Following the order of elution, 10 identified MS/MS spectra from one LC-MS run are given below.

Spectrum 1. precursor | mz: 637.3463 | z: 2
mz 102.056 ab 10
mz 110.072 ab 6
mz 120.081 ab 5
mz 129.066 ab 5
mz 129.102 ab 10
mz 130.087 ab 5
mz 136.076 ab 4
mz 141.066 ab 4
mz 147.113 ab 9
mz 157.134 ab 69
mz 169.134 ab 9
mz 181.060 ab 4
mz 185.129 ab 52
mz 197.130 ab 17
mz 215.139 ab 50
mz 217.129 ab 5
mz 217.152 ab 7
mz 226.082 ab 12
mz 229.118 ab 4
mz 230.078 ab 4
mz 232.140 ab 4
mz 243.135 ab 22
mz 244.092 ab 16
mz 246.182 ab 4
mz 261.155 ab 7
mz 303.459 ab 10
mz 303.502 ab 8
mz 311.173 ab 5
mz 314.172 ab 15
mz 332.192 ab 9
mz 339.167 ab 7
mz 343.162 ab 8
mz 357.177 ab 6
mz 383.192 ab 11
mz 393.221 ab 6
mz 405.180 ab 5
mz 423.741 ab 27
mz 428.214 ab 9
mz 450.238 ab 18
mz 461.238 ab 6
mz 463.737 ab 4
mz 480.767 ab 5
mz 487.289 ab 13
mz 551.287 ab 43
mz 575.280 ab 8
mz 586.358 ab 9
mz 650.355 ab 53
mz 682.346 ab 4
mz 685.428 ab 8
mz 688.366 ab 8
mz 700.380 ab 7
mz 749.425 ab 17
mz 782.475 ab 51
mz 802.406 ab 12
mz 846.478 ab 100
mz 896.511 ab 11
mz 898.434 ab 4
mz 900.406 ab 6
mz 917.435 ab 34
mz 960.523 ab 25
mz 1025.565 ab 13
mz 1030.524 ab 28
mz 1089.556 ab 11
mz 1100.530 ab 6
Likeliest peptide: ALENPVVTGM(+15.99)VK, 99%
Modified residues: oxidation on M10
Formula: C55H96N14O18S
Calculated monoisotopic mass: 1272.6748 Da
Precursor error: +2.6 ppm
Explained intensity: 75%
From protein: Cold shock domain-containing protein CG9705 (CG9705, Q9VVA0)
Peak annotations:
mz,ion
102.056,Imm-E
129.102,y(1)-H2O
130.087,y(1)-NH3
147.113,y(1)
157.134,a(2)
169.134,int(PV-CO)
185.129,b(2)
197.130,int(PV)
215.139,int(LE-CO)
226.082,int(EN-H2O)
243.135,int(LE)
244.092,int(EN)
246.182,y(2)
311.173,int(NPV)
314.172,b(3)
339.167,int(LEN-H2O)
357.177,int(LEN)
393.221,y(3)
405.180,int(VTGM(+15.99))
423.741,y(8)(2+)
428.214,b(4)
450.238,y(4)
480.767,y(9)(2+)
487.289,y(5)-CH4SO
551.287,y(5)
586.358,y(6)-CH4SO
650.355,y(6)
685.428,y(7)-CH4SO
749.425,y(7)
782.475,y(8)-CH4SO
846.478,y(8)
960.523,y(9)
1025.565,y(10)-CH4SO
1089.556,y(10)

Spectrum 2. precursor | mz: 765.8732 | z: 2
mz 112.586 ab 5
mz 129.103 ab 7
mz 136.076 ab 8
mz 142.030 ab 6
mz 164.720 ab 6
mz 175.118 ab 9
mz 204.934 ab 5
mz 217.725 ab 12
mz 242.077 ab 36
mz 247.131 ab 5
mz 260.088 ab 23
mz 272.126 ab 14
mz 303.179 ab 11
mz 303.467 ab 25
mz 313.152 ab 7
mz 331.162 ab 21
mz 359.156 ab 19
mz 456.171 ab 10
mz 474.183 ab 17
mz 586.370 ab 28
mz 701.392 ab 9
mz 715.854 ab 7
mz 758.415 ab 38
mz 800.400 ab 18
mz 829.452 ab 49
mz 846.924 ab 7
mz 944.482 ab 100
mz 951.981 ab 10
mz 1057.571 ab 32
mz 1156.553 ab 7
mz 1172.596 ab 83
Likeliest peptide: DSGVDIDAGDALVQR, 99%
Modified residues: none
Formula: C62H103N19O26
Calculated monoisotopic mass: 1529.7322 Da
Precursor error: -0.2 ppm
Explained intensity: 79%
Peak annotations:
mz,ion
175.118,y(1)
242.077,b(3)-H2O
260.088,b(3)
272.126,int(GVD)
303.179,y(2)
331.162,a(4)
359.156,b(4)
456.171,b(5)-H2O
474.183,b(5)
586.370,y(5)
701.392,y(6)
758.415,y(7)
829.452,y(8)
944.482,y(9)
1057.571,y(10)
1172.596,y(11)

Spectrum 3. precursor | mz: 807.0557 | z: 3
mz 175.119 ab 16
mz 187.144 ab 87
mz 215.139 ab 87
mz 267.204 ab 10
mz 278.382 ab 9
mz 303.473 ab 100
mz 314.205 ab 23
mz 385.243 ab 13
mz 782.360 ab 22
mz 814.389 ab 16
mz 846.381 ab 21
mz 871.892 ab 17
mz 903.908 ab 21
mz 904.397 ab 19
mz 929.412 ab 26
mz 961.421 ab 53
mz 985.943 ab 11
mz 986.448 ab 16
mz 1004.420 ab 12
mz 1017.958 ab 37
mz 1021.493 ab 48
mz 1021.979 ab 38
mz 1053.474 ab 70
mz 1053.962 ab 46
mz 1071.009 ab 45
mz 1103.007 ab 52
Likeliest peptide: TLVALDDQGEQLDRIEEGM(+15.99)DR, 90%
Modified residues: oxidation on M19
Formula: C98H163N29O40S
Calculated monoisotopic mass: 2418.1333 Da
Precursor error: +5.0 ppm
Explained intensity: 70%
From protein: Synaptosomal-associated protein (Snap24, Q9VH76)
Peak annotations:
mz,ion
175.119,y(1)
187.144,a(2)
215.139,b(2)
314.205,b(3)
385.243,b(4)
782.360,y(13)(2+)
814.389,y(14)-CH4SO(2+)
846.381,y(14)(2+)
903.908,y(15)(2+)
929.412,y(16)-CH4SO(2+)
961.421,y(16)(2+)
1017.958,y(17)(2+)
1021.493,y(8)
1053.474,y(18)(2+)
1071.009,y(19)-CH4SO(2+)
1103.007,y(19)(2+)

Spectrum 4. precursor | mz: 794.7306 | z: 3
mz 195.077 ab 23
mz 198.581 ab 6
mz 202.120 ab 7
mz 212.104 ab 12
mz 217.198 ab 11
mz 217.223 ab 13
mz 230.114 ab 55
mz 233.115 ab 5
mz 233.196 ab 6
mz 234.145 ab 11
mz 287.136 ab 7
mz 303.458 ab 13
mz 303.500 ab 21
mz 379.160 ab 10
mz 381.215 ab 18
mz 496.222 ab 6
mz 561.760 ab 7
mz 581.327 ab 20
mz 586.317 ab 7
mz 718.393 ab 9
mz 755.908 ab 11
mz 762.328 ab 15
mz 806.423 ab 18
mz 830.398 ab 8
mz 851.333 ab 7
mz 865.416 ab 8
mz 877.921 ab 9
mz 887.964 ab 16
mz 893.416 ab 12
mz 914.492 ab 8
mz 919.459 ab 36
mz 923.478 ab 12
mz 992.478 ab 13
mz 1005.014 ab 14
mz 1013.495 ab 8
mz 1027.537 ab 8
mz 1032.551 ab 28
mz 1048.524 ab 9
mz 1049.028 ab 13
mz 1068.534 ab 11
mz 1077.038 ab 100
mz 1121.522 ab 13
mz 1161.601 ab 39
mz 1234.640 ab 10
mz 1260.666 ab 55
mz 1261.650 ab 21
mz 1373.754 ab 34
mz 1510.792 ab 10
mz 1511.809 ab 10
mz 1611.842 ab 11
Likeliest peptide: TQGSYAYTHLVEINSHSLFSK, 99%
Modified residues: none
Formula: C107H160N28O34
Calculated monoisotopic mass: 2381.1652 Da
Precursor error: +2.0 ppm
Explained intensity: 71%
From protein: LD24646p (pch2, Q8SX76)
Peak annotations:
mz,ion
202.120,a(2)
212.104,b(2)-H2O
230.114,b(2)
234.145,y(2)
287.136,b(3)
379.160,int(GSYA)
381.215,y(3)
496.222,b(9)-H2O(2+)
561.760,b(10)(2+)
581.327,y(5)
718.393,y(6)
755.908,y(13)(2+)
806.423,y(14)(2+)
887.964,y(15)(2+)
919.459,y(8)
923.478,y(16)(2+)
992.478,b(18)-H2O(2+)
1005.014,y(17)(2+)
1032.551,y(9)
1048.524,y(18)(2+)
1049.028,y(18)(2+) isotope
1068.534,y(19)-NH3(2+)
1077.038,y(19)(2+)
1161.601,y(10)
1260.666,y(11)
1373.754,y(12)
1510.792,y(13)
1611.842,y(14)

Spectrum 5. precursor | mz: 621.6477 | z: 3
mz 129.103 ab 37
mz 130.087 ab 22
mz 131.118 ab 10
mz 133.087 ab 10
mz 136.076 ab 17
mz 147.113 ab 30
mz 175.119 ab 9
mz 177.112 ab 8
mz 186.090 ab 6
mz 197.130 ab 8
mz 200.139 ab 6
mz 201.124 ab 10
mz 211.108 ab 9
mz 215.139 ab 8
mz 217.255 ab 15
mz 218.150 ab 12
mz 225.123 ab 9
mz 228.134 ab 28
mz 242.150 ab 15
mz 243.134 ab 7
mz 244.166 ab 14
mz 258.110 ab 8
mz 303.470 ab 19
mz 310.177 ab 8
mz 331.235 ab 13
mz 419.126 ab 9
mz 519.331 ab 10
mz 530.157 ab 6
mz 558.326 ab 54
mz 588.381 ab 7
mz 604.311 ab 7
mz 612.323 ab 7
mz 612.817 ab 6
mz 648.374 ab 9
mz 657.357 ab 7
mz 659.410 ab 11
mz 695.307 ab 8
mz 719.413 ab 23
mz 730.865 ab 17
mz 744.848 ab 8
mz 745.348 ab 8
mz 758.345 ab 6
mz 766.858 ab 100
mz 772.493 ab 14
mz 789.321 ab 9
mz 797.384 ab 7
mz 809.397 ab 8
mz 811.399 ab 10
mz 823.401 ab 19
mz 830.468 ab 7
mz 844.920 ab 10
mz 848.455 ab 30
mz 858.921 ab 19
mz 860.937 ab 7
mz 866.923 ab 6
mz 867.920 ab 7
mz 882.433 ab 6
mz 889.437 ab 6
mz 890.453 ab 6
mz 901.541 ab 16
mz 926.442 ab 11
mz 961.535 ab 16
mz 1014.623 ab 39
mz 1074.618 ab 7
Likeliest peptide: LQEC[+58.0055]QELLEAEFKPK, 90%
From protein: LD13611p (anon-EST:Posey113, Q9W4R9)
Peak annotations:
mz,ion
129.103,y(1)-H2O
130.087,y(1)-NH3
147.113,y(1)
225.123,b(2)-NH3
242.150,b(2)
244.166,y(2)
419.126,int(QEC[+58.0055])
519.331,y(4)
648.374,y(5)
657.357,y(11)-H2O(2+)
719.413,y(6)
789.321,b(6)
811.399,y(13)(2+)
848.455,y(7)
858.921,b(14)(2+)
866.923,y(14)-NH3(2+)
961.535,y(8)
1074.618,y(9)

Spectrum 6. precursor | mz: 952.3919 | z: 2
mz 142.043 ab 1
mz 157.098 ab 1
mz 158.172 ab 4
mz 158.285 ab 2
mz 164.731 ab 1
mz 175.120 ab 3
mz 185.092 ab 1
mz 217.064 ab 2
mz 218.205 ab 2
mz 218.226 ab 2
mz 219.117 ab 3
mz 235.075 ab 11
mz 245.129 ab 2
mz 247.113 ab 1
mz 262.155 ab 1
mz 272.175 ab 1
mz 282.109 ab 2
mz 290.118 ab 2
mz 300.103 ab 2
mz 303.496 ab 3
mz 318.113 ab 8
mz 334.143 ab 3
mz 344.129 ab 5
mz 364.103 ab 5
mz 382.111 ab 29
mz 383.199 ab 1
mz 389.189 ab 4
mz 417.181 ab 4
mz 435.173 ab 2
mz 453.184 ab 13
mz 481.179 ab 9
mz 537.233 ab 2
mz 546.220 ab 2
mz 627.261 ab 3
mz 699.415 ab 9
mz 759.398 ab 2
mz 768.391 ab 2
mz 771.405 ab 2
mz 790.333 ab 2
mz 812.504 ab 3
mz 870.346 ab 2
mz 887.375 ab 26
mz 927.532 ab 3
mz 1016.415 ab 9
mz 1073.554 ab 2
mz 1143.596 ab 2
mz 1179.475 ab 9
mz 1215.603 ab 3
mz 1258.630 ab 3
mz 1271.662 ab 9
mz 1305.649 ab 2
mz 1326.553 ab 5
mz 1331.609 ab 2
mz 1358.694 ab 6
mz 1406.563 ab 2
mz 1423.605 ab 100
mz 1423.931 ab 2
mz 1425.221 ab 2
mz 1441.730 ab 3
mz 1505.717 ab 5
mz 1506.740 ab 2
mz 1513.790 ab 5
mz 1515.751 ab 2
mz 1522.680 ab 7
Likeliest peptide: M[+15.9949]SM[+15.9949]VPFYEPYYC[+58.0055]QR, 90%
From protein: Heat shock protein 23 (Hsp23, P02516)
Peak annotations:
mz,ion
175.120,y(1)
217.064,b(2)-H2O
219.117,int(M[+15.9949]V-CO)
235.075,b(2)
245.129,int(PF)
247.113,int(M[+15.9949]V)
318.113,b(3)-CH4SO
334.143,int(SM[+15.9949]V)
364.103,b(3)-H2O
382.111,b(3)
417.181,b(4)-CH4SO
453.184,a(4)
481.179,b(4)
537.233,int(PFYE)
627.261,y(4)
790.333,y(5)
870.346,b(7)-H2O
887.375,y(6)
1016.415,y(7)
1179.475,y(8)
1326.553,y(9)
1406.563,y(10)-NH3
1423.605,y(10)
1522.680,y(11)

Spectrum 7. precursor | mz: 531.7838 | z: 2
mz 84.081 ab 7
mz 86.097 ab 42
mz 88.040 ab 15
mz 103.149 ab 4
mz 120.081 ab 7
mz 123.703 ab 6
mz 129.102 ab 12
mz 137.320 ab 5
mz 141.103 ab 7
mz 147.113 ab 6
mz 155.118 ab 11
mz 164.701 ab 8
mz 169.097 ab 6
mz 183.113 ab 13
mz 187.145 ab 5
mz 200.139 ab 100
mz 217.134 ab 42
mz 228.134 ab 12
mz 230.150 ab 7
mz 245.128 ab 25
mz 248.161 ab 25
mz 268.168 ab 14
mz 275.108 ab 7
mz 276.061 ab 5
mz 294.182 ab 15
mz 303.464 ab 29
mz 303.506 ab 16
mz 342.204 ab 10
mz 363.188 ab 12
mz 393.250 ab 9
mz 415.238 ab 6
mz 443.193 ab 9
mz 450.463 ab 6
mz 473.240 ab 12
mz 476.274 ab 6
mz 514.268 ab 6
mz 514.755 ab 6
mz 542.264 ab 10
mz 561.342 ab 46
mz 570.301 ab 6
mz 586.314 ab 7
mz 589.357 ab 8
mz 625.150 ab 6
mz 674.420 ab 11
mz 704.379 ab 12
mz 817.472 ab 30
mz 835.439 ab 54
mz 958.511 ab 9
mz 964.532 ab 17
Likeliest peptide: NIC[+58.0055]LPAVFK, 90%
Peak annotations:
mz,ion
84.081,Imm-K-NH3
86.097,Imm-L/I
120.081,Imm-F
129.102,y(1)-H2O
141.103,int(PA-CO)
147.113,y(1)
169.097,int(PA)
200.139,a(2)
228.134,b(2)
268.168,int(PAV)
275.108,int(IC[+58.0055])
294.182,y(2)
393.250,y(3)
415.238,int(PAVF)
443.193,int(C[+58.0055]LPA)
561.342,y(5)
674.420,y(6)
835.439,y(7)

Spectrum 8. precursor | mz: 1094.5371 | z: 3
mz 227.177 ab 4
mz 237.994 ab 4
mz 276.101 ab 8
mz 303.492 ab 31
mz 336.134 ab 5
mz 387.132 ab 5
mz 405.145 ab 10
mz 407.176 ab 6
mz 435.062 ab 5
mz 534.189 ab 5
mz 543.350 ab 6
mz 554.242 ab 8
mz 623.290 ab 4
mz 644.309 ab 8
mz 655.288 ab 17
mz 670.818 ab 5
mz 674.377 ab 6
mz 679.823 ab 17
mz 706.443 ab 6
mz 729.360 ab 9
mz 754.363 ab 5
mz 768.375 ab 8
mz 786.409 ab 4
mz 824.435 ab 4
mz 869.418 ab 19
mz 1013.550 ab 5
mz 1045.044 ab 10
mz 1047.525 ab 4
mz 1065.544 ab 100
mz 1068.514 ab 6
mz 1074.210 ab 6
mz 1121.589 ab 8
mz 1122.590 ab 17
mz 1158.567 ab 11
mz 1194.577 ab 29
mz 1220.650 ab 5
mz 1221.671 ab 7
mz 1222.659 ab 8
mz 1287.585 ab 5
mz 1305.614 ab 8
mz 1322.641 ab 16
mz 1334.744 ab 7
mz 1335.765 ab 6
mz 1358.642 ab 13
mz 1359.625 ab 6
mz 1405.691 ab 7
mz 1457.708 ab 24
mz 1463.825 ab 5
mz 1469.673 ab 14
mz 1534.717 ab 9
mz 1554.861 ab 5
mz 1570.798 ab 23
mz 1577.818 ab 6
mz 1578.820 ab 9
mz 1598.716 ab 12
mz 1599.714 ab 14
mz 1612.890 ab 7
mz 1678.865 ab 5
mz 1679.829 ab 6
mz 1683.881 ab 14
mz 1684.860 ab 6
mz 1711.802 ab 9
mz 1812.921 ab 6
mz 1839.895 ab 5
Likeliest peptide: LAQTGSVDKEEEAVIIEM[+15.9949]QEPVTLTFAC[+58.0055]R, 90%
From protein: Proliferating cell nuclear antigen (PCNA, P17917)
Peak annotations:
mz,ion
227.177,int(II)
276.101,int(M[+15.9949]Q)
336.134,y(2)
387.132,int(EM[+15.9949]Q-H2O)
405.145,int(EM[+15.9949]Q)
407.176,y(3)
534.189,int(EM[+15.9949]QE)
554.242,y(4)
644.309,b(12)(2+)
655.288,y(5)
670.818,b(13)-H2O(2+)
679.823,b(13)(2+)
729.360,b(14)(2+)
754.363,b(8)-H2O
768.375,y(6)
869.418,y(7)
1047.525,y(9)-H2O
1065.544,y(9)
1158.567,b(11)
1194.577,y(10)
1305.614,y(11)-NH3
1322.641,y(11)
1358.642,b(13)
1457.708,b(14)
1469.673,y(12)
1534.717,y(13)-CH4SO
1570.798,b(15)
1598.716,y(13)
1599.714,y(13) isotope
1683.881,b(16)
1711.802,y(14)
1812.921,b(17)

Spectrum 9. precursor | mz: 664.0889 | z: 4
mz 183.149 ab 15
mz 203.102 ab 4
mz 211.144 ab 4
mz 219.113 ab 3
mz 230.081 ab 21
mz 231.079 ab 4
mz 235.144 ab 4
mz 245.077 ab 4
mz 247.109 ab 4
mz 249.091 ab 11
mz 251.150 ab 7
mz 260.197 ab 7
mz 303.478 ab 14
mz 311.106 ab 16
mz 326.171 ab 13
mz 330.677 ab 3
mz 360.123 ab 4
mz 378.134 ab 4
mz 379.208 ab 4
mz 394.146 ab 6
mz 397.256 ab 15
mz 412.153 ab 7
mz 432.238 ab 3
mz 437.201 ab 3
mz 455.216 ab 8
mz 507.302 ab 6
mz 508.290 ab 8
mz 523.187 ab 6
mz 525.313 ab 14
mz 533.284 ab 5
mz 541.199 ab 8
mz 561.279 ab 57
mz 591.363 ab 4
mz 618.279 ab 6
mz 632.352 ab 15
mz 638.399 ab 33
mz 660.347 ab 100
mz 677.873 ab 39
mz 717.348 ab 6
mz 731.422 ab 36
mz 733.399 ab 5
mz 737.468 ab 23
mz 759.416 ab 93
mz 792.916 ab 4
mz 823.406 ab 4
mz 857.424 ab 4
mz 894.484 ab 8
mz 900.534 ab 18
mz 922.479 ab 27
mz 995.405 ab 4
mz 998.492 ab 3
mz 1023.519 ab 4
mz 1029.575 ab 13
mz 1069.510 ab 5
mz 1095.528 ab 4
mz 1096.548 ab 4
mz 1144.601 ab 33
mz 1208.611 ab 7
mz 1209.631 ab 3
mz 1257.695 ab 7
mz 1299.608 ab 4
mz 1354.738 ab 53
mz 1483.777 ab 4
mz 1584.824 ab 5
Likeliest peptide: ARGFEVVYM(+15.99)TEPIDEYVIQHLK, 99%
Modified residues: oxidation on M9
Formula: C121H185N29O36S
Calculated monoisotopic mass: 2652.3258 Da
Precursor error: +0.3 ppm
Explained intensity: 88%
From protein: Heat shock protein 83 (Hsp83, P02828)
Peak annotations:
mz,ion
183.149,int(PI-CO)
211.144,int(PI)
231.079,int(M(+15.99)T-H2O)
245.077,int(DE)
249.091,int(M(+15.99)T)
251.150,int(HL)
260.197,y(2)
311.106,int(YM(+15.99))
326.171,int(PID)
330.677,b(6)(2+)
360.123,int(M(+15.99)TE-H2O)
378.134,int(M(+15.99)TE)
379.208,int(IQH)
394.146,int(YM(+15.99)T-H2O)
397.256,y(3)
412.153,int(YM(+15.99)T)
432.238,b(4)
455.216,int(EPID)
507.302,y(4)-H2O
508.290,y(4)-NH3
525.313,y(4)
533.284,a(5)
541.199,int(YM(+15.99)TE)
561.279,b(5)
618.279,int(PIDEY)
632.352,a(6)
638.399,y(5)
660.347,b(6)
677.873,y(11)(2+)
717.348,int(PIDEYV)
731.422,a(7)
737.468,y(6)
759.416,b(7)
792.916,y(13)(2+)
857.424,y(14)-H2O(2+)
894.484,a(8)
900.534,y(7)
922.479,b(8)
1029.575,y(8)
1069.510,b(9)
1144.601,y(9)
1257.695,y(10)
1299.608,b(11)
1354.738,y(11)
1483.777,y(12)
1584.824,y(13)

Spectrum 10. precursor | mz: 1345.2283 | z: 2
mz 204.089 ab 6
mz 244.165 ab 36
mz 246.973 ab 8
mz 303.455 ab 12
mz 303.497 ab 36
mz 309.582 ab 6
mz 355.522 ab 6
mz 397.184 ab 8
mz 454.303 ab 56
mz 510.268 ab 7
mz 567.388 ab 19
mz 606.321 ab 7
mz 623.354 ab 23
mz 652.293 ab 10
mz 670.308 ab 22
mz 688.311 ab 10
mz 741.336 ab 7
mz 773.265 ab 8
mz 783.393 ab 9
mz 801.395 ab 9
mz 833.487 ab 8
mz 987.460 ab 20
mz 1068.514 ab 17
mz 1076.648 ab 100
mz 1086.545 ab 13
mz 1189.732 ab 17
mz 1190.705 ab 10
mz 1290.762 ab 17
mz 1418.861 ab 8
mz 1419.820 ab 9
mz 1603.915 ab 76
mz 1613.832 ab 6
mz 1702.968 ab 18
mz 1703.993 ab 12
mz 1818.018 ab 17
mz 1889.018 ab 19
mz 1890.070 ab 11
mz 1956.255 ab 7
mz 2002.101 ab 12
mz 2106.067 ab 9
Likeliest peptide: SLGAETELADVGQQTLPNGQIIPLPK, 90%
Modified residues: none
Formula: C118H197N31O40
Calculated monoisotopic mass: 2688.4334 Da
Precursor error: +3.2 ppm
Explained intensity: 77%
From protein: Carnosine dipeptidase 2, isoform A (Cndp2, Q8MT58)
Peak annotations:
mz,ion
244.165,y(2)
397.184,int(PNGQ)
454.303,y(4)
510.268,int(PNGQI)
567.388,y(5)
623.354,int(PNGQII)
670.308,b(7)-H2O
688.311,b(7)
783.393,b(8)-H2O
801.395,b(8)
987.460,b(10)
1068.514,b(11)-H2O
1076.648,y(10)
1086.545,b(11)
1189.732,y(11)
1290.762,y(12)
1418.861,y(13)
1603.915,y(15)
1613.832,b(16)
1702.968,y(16)
1818.018,y(17)
1889.018,y(18)
2002.101,y(19)
2106.067,b(21)-NH3

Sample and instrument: Source species: Drosophila melanogaster. Recorded for this sample: material: cultured cells; medium: Schneider's Drosophila medium; time: 48 h. Digest: trypsin. How were the spectra acquired? On Q Exactive HF, using HCD.